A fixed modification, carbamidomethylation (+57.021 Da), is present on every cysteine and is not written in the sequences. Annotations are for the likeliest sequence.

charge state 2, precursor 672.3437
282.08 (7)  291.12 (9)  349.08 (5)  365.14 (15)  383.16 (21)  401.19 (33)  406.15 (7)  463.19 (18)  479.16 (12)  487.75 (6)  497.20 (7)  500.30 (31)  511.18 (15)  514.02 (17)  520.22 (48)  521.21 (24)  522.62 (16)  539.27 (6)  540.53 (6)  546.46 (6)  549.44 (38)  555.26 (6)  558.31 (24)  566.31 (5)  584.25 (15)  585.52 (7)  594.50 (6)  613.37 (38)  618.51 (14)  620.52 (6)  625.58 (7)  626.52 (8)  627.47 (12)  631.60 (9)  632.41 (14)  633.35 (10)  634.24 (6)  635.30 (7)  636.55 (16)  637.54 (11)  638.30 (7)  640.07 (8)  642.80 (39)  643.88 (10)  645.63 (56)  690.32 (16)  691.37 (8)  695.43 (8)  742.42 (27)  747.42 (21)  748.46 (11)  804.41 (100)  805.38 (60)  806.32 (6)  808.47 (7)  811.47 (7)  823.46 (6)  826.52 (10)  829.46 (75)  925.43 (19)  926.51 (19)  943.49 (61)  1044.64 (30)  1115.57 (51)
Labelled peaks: none
Potential peptides: no confident match

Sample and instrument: Species in the dataset: Mus musculus and Rattus norvegicus. Recorded for this sample: material: brain membrane fraction; genotype: HA-NLGN1 knock-in; treatment: affinity purification with anti-HA-NLGN1; method: Orbitrap Elite, CID top10. The digesting enzyme was trypsin. Expect fragment mass errors of up to 0.5 m/z.